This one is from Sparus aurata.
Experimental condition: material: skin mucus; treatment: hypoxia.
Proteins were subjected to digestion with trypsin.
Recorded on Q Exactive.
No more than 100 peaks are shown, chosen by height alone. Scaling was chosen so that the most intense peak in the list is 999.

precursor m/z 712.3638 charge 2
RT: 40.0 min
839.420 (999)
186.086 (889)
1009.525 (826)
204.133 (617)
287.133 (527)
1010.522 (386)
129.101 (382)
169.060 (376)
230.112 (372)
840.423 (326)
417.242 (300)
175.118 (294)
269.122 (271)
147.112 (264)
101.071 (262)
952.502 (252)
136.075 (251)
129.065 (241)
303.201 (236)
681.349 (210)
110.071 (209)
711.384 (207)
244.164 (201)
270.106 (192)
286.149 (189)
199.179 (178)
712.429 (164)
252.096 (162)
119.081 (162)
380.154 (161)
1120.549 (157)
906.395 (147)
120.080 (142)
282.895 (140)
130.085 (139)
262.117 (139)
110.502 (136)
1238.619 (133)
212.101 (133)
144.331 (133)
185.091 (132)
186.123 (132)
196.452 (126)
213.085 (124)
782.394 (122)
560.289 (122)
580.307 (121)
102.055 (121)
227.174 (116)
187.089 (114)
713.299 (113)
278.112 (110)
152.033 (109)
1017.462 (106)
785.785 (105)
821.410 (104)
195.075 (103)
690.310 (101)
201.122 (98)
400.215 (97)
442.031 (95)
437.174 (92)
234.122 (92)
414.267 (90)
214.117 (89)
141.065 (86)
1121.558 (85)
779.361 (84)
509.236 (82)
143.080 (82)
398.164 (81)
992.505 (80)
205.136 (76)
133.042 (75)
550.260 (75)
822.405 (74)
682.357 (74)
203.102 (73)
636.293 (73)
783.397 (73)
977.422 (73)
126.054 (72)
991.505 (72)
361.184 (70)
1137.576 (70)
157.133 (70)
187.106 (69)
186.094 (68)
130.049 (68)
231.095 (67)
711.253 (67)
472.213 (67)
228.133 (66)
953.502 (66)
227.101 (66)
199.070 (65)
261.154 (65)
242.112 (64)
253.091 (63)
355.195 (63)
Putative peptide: GQTQGLGTTYNVGK (0.99)
Mods: none
Theoretical neutral mass: 1422.7103 Da
Explained intensity: 63%
Source protein: Villin like (VILL, A0A671X078)
Location: 383-396
Order not fixed by the main ion series: G1-Q2
Explained peaks: 101.071 imm Q, 129.101 y1-18, 130.085 y1-17, 136.075 imm Y, 147.112 y1, 169.060 b2-17, 185.091 internal-TT-18, 186.086 b2, 186.123 y2-18, 187.089 b2 M+1, 187.106 y2-17, 203.102 internal-TT, 204.133 y2, 205.136 y2 M+1, 212.101 internal-QT-18, 214.117 internal-NV, 228.133 internal-GLG, 230.112 internal-QT, 269.122 b3-18, 270.106 b3-17, 278.112 internal-YN, 287.133 b3, 303.201 y3, 398.164 b4-17, 400.215 y4-17, 417.242 y4, 472.213 b5, 560.289 y11-18(2+), 580.307 y5, 681.349 y6, 682.357 y6 M+1, 782.394 y7, 783.397 y7 M+1, 821.410 y8-18, 839.420 y8, 840.423 y8 M+1, 952.502 y9, 953.502 y9 M+1, 991.505 y10-18, 992.505 y10-17, 1009.525 y10, 1010.522 y10 M+1, 1120.549 y11-17, 1121.558 y11-17 M+1, 1137.576 y11, 1238.619 y12